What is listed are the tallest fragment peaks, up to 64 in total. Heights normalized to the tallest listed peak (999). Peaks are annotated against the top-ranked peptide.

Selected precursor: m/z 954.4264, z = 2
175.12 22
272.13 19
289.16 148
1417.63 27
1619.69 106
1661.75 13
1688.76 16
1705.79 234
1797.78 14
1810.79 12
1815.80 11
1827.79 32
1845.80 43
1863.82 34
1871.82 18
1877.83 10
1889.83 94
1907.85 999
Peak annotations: 175.12 (y1 +R); 289.16 (y2 +N); 1619.69 (b15); 272.13 (y2-NH3); 1907.85 (parent)
Possible sequences: {"SDGLQQGYQVAAYTDNR with a sodium ion in place of a proton (+21.982 Da) (unlocalised)": "40%", "other": "60%"}
Observed mass: 1906.838 Da

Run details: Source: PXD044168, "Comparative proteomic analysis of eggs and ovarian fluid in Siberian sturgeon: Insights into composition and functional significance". The sample originates from Acipenser baerii. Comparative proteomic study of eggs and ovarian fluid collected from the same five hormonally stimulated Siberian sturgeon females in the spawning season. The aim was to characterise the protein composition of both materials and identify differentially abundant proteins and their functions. For digestion, trypsin was used. The spectra were recorded on Orbitrap Exploris 480.